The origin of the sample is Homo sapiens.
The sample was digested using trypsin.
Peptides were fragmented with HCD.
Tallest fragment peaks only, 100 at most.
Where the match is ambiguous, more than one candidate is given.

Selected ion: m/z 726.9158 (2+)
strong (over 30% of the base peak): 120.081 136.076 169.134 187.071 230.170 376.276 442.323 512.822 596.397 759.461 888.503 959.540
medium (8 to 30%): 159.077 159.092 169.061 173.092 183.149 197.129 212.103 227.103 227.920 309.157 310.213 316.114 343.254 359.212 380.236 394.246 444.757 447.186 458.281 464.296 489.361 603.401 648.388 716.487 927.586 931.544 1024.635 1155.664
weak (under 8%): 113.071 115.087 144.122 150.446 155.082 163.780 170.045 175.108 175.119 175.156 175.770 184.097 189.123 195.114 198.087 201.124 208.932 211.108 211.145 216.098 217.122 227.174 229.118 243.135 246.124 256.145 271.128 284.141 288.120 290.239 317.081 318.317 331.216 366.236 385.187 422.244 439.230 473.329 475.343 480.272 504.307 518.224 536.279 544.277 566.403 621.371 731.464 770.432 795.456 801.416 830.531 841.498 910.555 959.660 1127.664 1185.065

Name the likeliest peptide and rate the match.
#1 [Acetyl]-SGELPPNINIK[TMT6plex]: secure

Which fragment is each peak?
- a2, 159.077
- b2-H2O, 169.061
- b2, 187.071
- cleaved tag, 230.170
- a3, 288.120
- internal PPN, 309.157
- b3, 316.114
- y1, 376.276
- internal LPPN, 422.244
- internal PNIN, 439.230
- y6^2, 464.296
- y2, 489.361
- y7-NH3^2, 504.307
- y7^2, 512.822
- internal PPNIN, 536.279
- y3, 603.401
- y4, 716.487
- y5, 830.531
- y6-NH3, 910.555
- y6, 927.586
- y7, 1024.635

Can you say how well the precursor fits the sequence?
Compared with the calculated m/z (726.9166), the error amounts to -1.1 ppm.